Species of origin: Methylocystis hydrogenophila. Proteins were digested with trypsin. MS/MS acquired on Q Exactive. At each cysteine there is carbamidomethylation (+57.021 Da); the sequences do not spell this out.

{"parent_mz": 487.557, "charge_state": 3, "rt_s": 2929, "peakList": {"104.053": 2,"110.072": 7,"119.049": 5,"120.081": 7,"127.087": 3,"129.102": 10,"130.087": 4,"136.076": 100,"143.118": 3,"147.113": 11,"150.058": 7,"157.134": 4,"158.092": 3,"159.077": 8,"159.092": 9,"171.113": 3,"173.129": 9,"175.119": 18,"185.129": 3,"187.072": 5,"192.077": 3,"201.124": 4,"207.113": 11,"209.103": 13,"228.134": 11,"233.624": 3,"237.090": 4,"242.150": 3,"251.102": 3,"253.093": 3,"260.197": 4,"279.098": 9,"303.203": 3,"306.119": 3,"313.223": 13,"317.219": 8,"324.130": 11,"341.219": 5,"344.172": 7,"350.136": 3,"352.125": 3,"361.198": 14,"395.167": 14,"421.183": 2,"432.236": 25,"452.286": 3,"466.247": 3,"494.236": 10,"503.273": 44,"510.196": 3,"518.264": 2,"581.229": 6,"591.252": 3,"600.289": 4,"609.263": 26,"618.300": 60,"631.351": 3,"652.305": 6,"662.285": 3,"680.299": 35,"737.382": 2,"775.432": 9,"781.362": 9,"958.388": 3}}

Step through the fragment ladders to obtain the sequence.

The precursor m/z of 487.557 at charge 3+ translates to a neutral mass of 1459.649 Da.

y series (read from the C-terminus; start 19.018, water plus a proton):
y1 175.119: +156.101 = R
y2 361.198: +186.079 = W
y3 432.236: +71.038 = A
y4 503.273: +71.037 = A
y5 618.300: +115.027 = D
y6 781.362: +163.062 = Y
From the final y ion to the full peptide (MH+): 679.29 = an open gap

b fragments, read from the N-terminus, starting with one proton (1.007):
b2 209.103: +208.096 = a mass that would fit A + H
b3 324.130: +115.027 = D
b4 395.167: +71.037 = A
b5 494.236: +99.069 = V
b6 609.263: +115.027 = D
b7 680.299: +71.036 = A
b9 958.388: +278.089 = a mass that would fit D + Y, or F + M, or M + M(+15.99)

The steps fix <208.096>DAVDAYDAAWR, where a mass stands for residues that they leave open.

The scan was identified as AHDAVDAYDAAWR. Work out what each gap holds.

208.096 Da is AH, whose residues add up to 208.096.
Its calculated mass is 1459.648 Da, and the precursor gives 1459.649.

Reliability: near certain
Peak annotations: imm. Y (136.08) | y5+ (618.30) | y4+ (503.27) | b7+ (680.30) | b6+ (609.26) | y3+ (432.24) | y1+ (175.12) | b4+ (395.17) | y2+ (361.20) | b2+ (209.10) | b3+ (324.13) | b5+ (494.24) | YD internal (279.10) | y6+ (781.36) | imm. W (159.09) | DA-CO internal (159.08) | imm. H (110.07) | y2-NH3+ (344.17) | a7+ (652.31) | DA internal (187.07) | y5-H2O+ (600.29) | AV-CO internal (143.12) | YD-CO internal (251.10) | b7-H2O+ (662.29) | DAY internal (350.14) | b9+ (958.39) | HD internal (253.09) | b6-H2O+ (591.25) | y1-NH3+ (158.09) | AV internal (171.11) | b3-H2O+ (306.12)